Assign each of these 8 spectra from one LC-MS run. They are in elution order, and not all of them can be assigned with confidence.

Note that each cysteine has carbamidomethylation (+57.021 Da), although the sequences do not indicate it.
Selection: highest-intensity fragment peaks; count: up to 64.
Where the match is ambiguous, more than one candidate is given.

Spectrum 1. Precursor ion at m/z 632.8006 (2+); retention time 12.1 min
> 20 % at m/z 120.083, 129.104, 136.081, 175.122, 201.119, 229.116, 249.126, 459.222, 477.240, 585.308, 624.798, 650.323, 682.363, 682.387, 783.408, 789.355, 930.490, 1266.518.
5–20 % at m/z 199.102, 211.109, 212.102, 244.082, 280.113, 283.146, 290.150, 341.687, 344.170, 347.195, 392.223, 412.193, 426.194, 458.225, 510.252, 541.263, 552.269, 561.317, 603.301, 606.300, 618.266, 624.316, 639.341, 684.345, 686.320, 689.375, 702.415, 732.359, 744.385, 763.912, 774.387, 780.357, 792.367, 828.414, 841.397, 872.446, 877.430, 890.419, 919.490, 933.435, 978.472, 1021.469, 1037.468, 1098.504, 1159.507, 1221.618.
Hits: unidentified
Precursor neutral mass: 1263.587 Da

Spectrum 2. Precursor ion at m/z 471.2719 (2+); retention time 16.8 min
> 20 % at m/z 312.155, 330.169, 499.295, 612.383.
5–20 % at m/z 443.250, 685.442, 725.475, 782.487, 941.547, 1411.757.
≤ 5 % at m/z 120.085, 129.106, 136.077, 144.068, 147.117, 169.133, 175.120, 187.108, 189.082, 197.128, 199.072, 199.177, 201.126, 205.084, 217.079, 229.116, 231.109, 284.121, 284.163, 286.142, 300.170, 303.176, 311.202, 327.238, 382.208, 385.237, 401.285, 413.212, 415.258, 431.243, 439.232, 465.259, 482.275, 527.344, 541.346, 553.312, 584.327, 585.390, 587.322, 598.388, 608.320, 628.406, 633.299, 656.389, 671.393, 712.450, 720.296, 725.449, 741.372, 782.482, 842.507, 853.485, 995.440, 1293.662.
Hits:
1. TDLIPNLR, probability 25%
Precursor neutral mass: 940.529 Da
Assigned peaks: 175.120 y1+, 499.295 y4+, 612.383 y5+, 725.475 y6+, 217.079 b2+, 330.169 b3+, 443.250 b4+, 482.275 y4-NH3+, 199.072 b2-H2O+, 312.155 b3-H2O+, 415.258 a4+, 941.547 precursor+, 229.116 DL internal

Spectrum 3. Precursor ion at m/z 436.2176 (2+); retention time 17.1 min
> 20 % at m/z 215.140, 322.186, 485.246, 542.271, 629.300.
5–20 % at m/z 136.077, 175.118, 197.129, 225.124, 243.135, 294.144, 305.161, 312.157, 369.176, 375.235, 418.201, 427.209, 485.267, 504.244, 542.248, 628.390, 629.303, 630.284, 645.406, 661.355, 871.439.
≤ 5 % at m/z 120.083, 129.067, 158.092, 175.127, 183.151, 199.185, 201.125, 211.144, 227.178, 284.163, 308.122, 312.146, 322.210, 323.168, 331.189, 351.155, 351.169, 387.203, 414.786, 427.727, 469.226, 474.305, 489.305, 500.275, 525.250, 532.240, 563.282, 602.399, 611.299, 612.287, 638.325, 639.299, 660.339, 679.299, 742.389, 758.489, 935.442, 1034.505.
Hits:
1. ELSGYFR, probability 98%
Modified residues: none | Monoisotopic mass: 870.4236 Da | Precursor error: -3.3 ppm | Cleavages seen: 6 of 6 | Precursor neutral mass: 870.421 Da
Assigned peaks: 175.118 y1+, 322.186 y2+, 485.246 y3+, 542.271 y4+, 629.303 y5+, 742.389 y6+, 243.135 b2+, 158.092 y1-NH3+, 305.161 y2-NH3+, 525.250 y4-NH3+, 611.299 y5-H2O+, 225.124 b2-H2O+, 312.157 b3-H2O+, 369.176 b4-H2O+, 532.240 b5-H2O+, 679.299 b6-H2O+, 215.140 a2+, 427.209 precursor-H2O++, 308.122 SGY internal, 120.083 imm. F, 136.077 imm. Y

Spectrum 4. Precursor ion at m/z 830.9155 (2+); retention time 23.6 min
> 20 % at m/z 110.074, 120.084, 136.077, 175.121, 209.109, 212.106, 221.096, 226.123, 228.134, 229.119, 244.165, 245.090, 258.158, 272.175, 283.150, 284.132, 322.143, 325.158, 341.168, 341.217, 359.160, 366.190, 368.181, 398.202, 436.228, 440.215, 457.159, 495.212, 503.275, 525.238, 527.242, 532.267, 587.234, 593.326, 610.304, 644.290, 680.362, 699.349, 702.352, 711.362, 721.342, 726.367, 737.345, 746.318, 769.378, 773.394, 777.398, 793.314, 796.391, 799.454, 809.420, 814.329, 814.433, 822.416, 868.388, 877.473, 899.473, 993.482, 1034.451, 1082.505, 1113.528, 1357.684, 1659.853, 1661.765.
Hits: unassigned
Precursor neutral mass: 1659.816 Da

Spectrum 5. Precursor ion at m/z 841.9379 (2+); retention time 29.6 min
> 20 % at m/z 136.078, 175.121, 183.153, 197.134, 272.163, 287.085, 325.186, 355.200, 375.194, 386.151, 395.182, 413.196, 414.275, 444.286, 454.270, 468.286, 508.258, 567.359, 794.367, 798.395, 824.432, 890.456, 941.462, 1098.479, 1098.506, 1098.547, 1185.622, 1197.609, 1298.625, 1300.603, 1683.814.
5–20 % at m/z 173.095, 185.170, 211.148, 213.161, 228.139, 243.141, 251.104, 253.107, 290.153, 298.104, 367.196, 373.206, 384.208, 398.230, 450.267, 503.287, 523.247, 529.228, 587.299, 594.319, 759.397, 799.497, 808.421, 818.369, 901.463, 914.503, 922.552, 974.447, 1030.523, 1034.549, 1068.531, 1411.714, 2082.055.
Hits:
1. TAVITVPSYFTQAER, probability 85%
Modified residues: none | Monoisotopic mass: 1681.8675 Da | Precursor error: -3.7 ppm | Cleavages seen: 7 of 14 | Source protein: Hypoxia up-regulated protein 1 (TcWFU_002033, A0ABR4QJZ6) | Location: 399-413 | Precursor neutral mass: 1681.861 Da
Assigned peaks: 175.121 y1+, 375.194 y3+, 1098.506 y9+, 1197.609 y10+, 1298.625 y11+, 1411.714 y12+, 173.095 b2+, 272.163 b3+, 468.286 b5-H2O+, 567.359 b6-H2O+, 914.503 b9-H2O+, 136.078 imm. Y

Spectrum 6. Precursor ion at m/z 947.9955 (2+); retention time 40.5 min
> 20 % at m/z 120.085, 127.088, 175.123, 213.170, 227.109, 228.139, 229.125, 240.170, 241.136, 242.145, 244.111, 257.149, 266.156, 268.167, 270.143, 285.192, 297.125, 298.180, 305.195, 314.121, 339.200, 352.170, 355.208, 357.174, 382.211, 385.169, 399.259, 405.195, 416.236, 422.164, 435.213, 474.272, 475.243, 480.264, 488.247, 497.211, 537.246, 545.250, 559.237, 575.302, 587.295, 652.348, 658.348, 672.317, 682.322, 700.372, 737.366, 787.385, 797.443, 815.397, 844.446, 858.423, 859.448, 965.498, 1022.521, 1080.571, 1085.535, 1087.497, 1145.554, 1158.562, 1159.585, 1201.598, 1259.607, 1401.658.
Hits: no reliable match
Precursor neutral mass: 1893.976 Da

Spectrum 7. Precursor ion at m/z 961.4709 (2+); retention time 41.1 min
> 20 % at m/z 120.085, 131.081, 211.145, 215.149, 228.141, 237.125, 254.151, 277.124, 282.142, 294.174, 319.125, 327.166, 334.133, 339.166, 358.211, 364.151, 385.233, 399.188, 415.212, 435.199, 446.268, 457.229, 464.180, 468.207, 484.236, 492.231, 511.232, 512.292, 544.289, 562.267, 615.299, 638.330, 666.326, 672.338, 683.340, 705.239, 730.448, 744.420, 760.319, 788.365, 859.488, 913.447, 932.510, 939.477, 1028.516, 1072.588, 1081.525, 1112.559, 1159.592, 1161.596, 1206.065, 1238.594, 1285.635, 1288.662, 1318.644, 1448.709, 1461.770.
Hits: no reliable match
Precursor neutral mass: 1920.927 Da

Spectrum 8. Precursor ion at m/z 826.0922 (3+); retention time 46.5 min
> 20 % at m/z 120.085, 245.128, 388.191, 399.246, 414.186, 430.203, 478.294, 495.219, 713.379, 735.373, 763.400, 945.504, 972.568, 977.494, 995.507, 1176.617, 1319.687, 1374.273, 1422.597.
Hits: no peptide assigned
Precursor neutral mass: 2475.255 Da

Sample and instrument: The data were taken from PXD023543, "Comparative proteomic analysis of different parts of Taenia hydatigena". The sample was sourced from Taenia hydatigena. The study compares the proteomes of two parts of the larval cyst (Cysticercus tenuicollis) of the canine tapeworm Taenia hydatigena: the scolex (CS) and the cyst without the scolex (CWS). The cysts were collected from the mesentery of slaughtered sheep and profiled by label-free LC-MS/MS, with selected proteins validated by Western blotting. Digestion of the proteins employed trypsin. Run on TripleTOF 5600.